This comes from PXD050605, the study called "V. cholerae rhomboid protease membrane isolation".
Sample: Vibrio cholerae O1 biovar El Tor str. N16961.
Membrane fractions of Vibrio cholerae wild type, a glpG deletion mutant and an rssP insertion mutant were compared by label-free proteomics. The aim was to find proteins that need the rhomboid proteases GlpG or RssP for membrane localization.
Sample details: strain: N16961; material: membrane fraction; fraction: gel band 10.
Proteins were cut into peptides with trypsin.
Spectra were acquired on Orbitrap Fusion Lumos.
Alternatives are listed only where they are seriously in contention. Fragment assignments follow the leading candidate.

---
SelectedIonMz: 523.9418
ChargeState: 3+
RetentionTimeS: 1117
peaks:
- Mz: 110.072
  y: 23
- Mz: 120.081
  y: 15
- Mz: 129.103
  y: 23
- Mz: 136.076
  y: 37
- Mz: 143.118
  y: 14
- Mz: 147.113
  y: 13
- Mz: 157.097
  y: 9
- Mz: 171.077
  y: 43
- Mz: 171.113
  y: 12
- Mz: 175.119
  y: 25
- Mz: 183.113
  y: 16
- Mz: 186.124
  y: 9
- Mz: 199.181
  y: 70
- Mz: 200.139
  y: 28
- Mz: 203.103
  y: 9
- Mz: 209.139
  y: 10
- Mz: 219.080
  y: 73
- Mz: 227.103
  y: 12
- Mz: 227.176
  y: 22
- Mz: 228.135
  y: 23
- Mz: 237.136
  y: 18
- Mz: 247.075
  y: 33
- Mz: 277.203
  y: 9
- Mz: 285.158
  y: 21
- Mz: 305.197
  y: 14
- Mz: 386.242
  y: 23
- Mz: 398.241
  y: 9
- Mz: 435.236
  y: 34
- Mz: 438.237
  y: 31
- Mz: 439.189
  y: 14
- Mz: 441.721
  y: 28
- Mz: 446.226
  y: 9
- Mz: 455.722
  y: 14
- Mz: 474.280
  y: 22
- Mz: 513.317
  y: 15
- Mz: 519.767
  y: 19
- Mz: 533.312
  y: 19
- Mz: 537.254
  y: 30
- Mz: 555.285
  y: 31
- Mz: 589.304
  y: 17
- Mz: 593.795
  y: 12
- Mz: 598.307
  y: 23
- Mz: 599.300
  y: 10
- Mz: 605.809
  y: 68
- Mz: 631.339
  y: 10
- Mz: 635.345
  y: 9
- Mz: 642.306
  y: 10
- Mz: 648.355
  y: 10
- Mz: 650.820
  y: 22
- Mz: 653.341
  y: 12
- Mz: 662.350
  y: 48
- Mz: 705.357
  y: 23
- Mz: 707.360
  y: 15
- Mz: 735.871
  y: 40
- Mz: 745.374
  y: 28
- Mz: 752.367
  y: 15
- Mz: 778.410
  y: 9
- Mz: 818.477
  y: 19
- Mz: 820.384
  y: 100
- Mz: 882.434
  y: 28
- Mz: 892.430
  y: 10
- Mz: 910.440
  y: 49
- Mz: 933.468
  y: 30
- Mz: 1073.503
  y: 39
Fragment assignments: {"910.440": "y8", "735.871": "y13++", "1073.503": "y9", "136.076": "Imm-Y", "537.254": "y9++", "129.103": "a2", "474.280": "y4", "650.820": "y11++", "285.158": "internal-GLN", "589.304": "y5", "707.360": "y12++", "752.367": "y6", "455.722": "y8++", "147.113": "y1", "593.795": "y10++", "892.430": "y8-H2O", "642.306": "y11-NH3++", "398.241": "internal-GLNL", "157.097": "b2"}
First choice: VGLNLYGTYDGNRK
Posterior probability: 0.90
Formula: C69H108N20O22
Precursor mass error: +5.6 ppm
Bond coverage: 10 of 13
Measured neutral mass: 1568.804 Da
Looks chimeric with: ILDGDFPAAK/2 at m/z 523.78, with b2 227.176, y4 386.242, y5 533.312, y7 705.357, y8 820.384, y9 933.468